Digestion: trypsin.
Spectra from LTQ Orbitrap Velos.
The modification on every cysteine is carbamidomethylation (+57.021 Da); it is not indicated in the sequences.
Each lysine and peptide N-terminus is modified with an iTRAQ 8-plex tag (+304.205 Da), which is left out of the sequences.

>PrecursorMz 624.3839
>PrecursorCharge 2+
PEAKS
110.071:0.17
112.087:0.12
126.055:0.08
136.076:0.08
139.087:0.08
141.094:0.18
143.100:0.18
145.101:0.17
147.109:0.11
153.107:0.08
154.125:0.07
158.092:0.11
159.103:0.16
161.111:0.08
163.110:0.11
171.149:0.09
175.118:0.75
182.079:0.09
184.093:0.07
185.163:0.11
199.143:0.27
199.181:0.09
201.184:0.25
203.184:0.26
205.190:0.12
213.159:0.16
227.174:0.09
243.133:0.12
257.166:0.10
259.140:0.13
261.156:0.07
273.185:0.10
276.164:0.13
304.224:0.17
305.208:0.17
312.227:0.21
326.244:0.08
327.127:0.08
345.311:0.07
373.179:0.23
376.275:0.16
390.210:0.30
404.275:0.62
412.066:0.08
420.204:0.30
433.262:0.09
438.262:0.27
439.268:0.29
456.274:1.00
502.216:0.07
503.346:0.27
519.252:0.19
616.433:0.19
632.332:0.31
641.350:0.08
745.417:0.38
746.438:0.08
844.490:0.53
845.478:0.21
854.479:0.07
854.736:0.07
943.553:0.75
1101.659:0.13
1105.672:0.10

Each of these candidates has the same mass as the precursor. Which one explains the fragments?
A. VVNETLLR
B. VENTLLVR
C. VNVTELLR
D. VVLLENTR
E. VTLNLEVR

Answer: D
Matched b and y ions by option: 6 for A, 3 for B, 3 for C, 10 for D and 3 for E.

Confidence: 99%
Fragment ions: 175.118 y(1); 276.164 y(2); 390.210 y(3); 519.252 y(4); 632.332 y(5); 745.417 y(6); 844.490 y(7); 404.275 b(1); 503.346 b(2); 616.433 b(3); 158.092 y(1)-NH3; 259.140 y(2)-NH3; 373.179 y(3)-NH3; 502.216 y(4)-NH3; 326.244 VLL internal; 112.087 imm. R-NH3